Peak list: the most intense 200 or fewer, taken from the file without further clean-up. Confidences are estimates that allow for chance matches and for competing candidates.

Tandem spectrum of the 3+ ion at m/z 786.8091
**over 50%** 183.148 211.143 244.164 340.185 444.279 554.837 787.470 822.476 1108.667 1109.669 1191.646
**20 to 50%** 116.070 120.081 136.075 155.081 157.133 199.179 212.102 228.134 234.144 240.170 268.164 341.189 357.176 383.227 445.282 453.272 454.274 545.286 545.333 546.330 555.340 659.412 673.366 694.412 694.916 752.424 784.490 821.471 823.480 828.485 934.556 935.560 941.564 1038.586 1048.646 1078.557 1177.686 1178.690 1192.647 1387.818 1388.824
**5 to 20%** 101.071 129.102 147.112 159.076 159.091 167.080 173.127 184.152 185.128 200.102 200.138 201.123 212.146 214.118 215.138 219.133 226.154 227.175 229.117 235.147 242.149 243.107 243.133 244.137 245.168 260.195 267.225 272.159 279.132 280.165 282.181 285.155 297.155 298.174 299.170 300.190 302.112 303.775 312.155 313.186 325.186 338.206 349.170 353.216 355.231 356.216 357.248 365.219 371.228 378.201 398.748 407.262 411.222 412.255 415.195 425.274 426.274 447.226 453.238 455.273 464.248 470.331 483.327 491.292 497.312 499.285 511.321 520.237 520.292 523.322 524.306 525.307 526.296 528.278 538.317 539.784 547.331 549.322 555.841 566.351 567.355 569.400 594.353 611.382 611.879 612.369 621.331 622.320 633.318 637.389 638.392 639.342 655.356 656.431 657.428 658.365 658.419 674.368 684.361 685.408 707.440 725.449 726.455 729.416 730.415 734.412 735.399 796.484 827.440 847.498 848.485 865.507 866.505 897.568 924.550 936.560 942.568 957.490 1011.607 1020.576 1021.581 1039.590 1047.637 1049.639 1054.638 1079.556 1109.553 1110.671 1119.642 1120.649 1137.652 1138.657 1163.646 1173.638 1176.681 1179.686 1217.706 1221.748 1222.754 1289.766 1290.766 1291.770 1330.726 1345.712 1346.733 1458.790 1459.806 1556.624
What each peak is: y1 +K at 147.112 | y2 +P at 244.164 | y3 +L at 357.248 | y4 +L at 470.331 | y5 +V at 569.400 | y6 +S at 656.431 | y7 +Q at 784.490 | y8 +I at 897.568 | y9 +N at 1011.607 | y10 +P at 1108.667 | y10^2+ at 554.837 | y11 +L at 1221.748 | y11^2+ at 611.382 | b2 +LL at 227.175 | b3 +Q at 355.231 | b4 +G at 412.255 | b5 +V at 511.321 | b6 +T at 612.369 | b7 +I at 725.449 | b8 +A at 796.484 | b9 +Q at 924.550 | b11 +GG at 1038.586 | b12 +V at 1137.652 | y1-18 at 129.102 | y2-18 at 226.154 | y17-17^2+ at 865.507 | b3-17 at 338.206 | b6-18 at 594.353 | b7-18 at 707.440 | b11-18 at 1020.576 | b12-18 at 1119.642 | a2 at 199.179 | a5 at 483.327 | a12 at 1109.669 | internal GGV at 214.118 | internal QGG at 243.107 | internal SVL-18 at 282.181 | internal QGV at 285.155 | internal LQG at 299.170 | internal SVL at 300.190 | internal IAQ at 313.186 | internal LPN at 325.186 | internal GVTI at 371.228 | internal PNIQSV at 639.342 | imm(Q) at 101.071 | y2 M+1 at 245.168 | y10^2+ M+1 at 555.340 | y10^2+ M+2 at 555.841 | y11^2+ M+1 at 611.879 | y6 M+1 at 657.428 | b11-18 M+1 at 1021.581 | b11 M+1 at 1039.590 | a12 M+1 at 1110.671 | b12-18 M+1 at 1120.649 | b12 M+1 at 1138.657 | y11 M+1 at 1222.754
Sequence: LLQGVTIAQGGVLPNIQSVLLPK, probability 0.99
Mass error: +0.4 ppm
Explained intensity: 26%
Bonds covered: 20 of 22
Source protein: Histone H2A (LOC116296238, A0A6P8I577)
Position in protein: 96-118
Measured neutral mass: 2357.405 Da
Residues whose order the peaks leave open: none

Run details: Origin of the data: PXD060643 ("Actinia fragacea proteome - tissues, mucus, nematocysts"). Origin (species): Actinia fragacea. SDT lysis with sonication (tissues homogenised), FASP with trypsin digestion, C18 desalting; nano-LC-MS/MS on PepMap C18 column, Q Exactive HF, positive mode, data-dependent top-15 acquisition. The digest was prepared with trypsin. Source instrument: Q Exactive HF.